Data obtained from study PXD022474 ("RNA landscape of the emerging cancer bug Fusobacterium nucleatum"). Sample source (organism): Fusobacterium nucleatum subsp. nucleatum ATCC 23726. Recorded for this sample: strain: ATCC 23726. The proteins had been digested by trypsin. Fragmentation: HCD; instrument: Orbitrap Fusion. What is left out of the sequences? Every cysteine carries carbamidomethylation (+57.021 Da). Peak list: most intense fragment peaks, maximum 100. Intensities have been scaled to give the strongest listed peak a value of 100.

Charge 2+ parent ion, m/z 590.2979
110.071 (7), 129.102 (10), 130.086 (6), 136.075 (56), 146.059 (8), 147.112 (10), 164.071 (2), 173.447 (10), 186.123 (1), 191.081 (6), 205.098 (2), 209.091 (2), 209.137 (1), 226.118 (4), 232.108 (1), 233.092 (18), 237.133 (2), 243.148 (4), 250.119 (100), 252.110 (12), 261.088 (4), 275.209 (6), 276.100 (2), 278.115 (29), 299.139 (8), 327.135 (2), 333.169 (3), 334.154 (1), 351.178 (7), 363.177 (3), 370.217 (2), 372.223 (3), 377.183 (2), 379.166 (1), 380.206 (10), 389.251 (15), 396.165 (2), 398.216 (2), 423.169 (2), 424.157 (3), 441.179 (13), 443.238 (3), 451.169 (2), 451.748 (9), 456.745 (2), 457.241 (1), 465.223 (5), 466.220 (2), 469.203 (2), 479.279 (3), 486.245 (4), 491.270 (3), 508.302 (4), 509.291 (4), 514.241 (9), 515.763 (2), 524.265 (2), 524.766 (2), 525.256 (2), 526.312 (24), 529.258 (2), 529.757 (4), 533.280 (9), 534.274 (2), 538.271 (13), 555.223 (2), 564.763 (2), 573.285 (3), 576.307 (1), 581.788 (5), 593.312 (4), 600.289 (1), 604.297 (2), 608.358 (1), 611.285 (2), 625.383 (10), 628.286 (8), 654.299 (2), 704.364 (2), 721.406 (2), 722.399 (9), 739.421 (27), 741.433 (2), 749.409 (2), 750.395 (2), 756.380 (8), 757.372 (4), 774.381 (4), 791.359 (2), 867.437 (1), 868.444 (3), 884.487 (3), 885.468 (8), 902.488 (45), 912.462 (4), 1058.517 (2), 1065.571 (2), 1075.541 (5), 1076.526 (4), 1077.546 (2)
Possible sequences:
1. NYYNVHNKK (prob. 0.99)
Mods: none; Intensity explained: 72%; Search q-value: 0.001; Taxon: Fusobacterium nucleatum; Observed mass: 1178.581 Da; Specificity: one end was not made by the enzyme
Labelled peaks: imm. H (110.07), y1-H2O (129.10), y1-NH3 (130.09), imm. Y (136.08), y1 (147.11), internal NK (243.15), a2 (250.12), internal HN (252.11), b2-NH3 (261.09), y2 (275.21), b2 (278.12), internal YY-CO (299.14), internal YY (327.14), internal NVH (351.18), y6(2+) (370.22), y3-NH3 (372.22), internal YNV (377.18), internal HNK (380.21), y3 (389.25), b3-H2O (423.17), b3-NH3 (424.16), b3 (441.18), y7-NH3(2+) (443.24), y7(2+) (451.75), internal NVHN (465.22), y4-H2O (508.30), y4-NH3 (509.29), internal YNVH (514.24), y8-NH3(2+) (524.77), y4 (526.31), y8(2+) (533.28), b4 (555.22), p-NH3(2+) (581.79), y5-NH3 (608.36), y5 (625.38), b5 (654.30), y6-NH3 (722.40), y6 (739.42), b6 (791.36), y7-NH3 (885.47), y7 (902.49)